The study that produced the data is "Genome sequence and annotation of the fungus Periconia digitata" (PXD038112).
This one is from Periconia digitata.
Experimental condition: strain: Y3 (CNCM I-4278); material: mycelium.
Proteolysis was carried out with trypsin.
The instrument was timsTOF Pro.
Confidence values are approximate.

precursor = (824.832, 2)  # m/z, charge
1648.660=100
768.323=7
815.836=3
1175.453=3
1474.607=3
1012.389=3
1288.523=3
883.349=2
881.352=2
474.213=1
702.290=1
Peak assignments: 768.323 is y6, 883.349 is y7, 1012.389 is y8, 1175.453 is y9, 1288.523 is y10, 702.290 is y11++, 1474.607 is y12, 474.213 is b5, 881.352 is b8, 815.836 is parent-H2O++, 1648.660 is parent
Call: SSADLYEDPHDEDR (prob. 99%)
Modified residues: none
Molecular formula: C67H97N19O30
Bonds covered: 7 of 13
Protein match: Involucrin repeat protein (PDIGIT_LOCUS8167, A0A9W4XNM9)
Organism: Periconia digitata
Observed mass: 1647.649 Da
Order taken from the database: P9-R14